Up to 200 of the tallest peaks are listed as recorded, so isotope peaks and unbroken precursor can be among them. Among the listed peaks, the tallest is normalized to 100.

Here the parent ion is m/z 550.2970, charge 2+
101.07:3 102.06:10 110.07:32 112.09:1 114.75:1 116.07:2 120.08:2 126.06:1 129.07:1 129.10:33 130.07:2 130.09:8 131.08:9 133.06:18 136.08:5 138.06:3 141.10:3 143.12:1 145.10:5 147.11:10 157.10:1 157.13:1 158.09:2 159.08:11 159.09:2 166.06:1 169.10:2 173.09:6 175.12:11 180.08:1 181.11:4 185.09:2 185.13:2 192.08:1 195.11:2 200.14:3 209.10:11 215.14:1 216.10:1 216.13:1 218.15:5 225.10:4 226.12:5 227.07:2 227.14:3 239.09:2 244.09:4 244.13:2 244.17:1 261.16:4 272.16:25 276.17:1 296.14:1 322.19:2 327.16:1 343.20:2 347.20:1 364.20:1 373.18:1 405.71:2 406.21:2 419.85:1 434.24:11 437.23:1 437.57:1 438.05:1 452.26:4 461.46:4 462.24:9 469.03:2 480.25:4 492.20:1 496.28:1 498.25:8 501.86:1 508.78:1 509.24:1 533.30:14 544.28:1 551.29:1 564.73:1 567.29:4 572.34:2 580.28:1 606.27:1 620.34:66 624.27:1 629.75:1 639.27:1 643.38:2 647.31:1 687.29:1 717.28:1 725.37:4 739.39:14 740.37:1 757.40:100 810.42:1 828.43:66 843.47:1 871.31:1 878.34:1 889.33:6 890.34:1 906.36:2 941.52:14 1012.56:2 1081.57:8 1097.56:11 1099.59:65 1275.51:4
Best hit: SAIAHSVSATR
Conf.: 0.99
Not ruled out: none
Error: +1.2 ppm
Share of listed intensity explained: 68%
Organism: Trypanosoma brucei
Fragment matches: 175.12 y1 | 276.17 y2 | 347.20 y3 | 434.24 y4 | 533.30 y5 | 620.34 y6 | 757.40 y7 | 828.43 y8 | 941.52 y9 | 1012.56 y10 | 159.08 b2 | 272.16 b3 | 343.20 b4 | 480.25 b5 | 567.29 b6 | 158.09 y1-NH3 | 739.39 y7-H2O | 740.37 y7-NH3 | 810.42 y8-H2O | 405.71 y8-H2O^2 | 131.08 a2 | 244.17 a3 | 452.26 a5 | 1099.59 p | 145.10 int(AT-CO) | 157.13 int(AI-CO) | 173.09 int(AT) | 181.11 int(AH-CO) | 185.13 int(AI) | 209.10 int(AH) | 225.10 int(HS) | 296.14 int(AHS) | 322.19 int(IAH) | 110.07 imm(H) | 112.09 imm(R-NH3) | 406.21 y8-H2O^2 M+1

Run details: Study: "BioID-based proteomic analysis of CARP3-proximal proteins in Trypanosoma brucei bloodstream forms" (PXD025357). Derived from Trypanosoma brucei. Sample details: material: cells; time: bloodstream form. Proteolysis was carried out with trypsin. What were the spectra measured on? Q Exactive. The peak lists were processed by MaxQuant, which moves fragments of known charge to their 1+ m/z.